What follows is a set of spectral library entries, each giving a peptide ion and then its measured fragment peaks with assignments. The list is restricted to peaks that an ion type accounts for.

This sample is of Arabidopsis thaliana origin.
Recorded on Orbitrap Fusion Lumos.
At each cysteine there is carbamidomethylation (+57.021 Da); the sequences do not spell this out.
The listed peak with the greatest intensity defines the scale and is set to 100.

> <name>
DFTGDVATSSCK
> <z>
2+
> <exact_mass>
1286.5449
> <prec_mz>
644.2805
• 120.081	16 "immonium F"
• 129.102	38 "y1-H2O"
• 147.113	12 "y1"
• 235.108	100 "a2"
• 263.103	34 "b2"
• 274.103	17 "int TGD"
• 307.143	14 "y2"
• 364.149	10 "b3"
• 394.175	13 "y3"
• 481.209	19 "y4"
• 582.255	31 "y5"
• 635.273	13 "b6"
• 653.292	53 "y6"
• 752.360	25 "y7"
• 867.387	16 "y8"
• 924.409	59 "y9"
• 1025.455	57 "y10"
Chance of being right: 99%